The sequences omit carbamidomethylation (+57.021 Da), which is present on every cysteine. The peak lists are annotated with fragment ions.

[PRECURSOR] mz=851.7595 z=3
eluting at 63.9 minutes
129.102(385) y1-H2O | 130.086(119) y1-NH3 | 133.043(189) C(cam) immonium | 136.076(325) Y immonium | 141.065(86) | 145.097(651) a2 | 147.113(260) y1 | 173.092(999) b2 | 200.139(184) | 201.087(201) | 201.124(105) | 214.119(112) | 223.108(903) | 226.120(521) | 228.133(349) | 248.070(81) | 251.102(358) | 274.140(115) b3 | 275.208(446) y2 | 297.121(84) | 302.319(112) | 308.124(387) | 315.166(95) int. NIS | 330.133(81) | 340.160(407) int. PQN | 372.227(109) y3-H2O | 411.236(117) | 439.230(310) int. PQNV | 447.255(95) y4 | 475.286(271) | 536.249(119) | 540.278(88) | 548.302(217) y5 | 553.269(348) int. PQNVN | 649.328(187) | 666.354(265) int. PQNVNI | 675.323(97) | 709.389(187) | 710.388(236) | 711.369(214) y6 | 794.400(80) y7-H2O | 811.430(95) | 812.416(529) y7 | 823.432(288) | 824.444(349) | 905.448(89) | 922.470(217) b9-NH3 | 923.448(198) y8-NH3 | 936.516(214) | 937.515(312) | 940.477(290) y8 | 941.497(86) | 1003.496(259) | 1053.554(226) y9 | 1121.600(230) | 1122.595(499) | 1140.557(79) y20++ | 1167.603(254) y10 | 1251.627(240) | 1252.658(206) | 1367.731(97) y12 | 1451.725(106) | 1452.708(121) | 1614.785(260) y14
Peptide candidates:
#1 TATPQNVNISCSLNLQTYTGN(+0.98)KK: 98%
PTMs: deamidation on N21
Elemental formula: C107H177N31O39S
Theoretical neutral mass: 2552.2541 Da
Mass error: +1.0 ppm
Explained intensity: 49%
Bonds covered: 13 of 22
Stretches of unproven order: T1-A2, P4-I9, S10-C11, S12-L13, G20-N21

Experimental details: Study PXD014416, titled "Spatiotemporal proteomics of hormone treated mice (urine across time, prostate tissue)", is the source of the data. The sample is from Mus musculus. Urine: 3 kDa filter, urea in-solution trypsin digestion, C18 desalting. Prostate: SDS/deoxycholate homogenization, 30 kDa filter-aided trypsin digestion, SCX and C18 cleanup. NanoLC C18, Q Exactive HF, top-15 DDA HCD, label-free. The sample: material: prostate; treatment: untreated; time: 8 weeks. Proteolysis was carried out with trypsin. MS/MS fragmentation: HCD.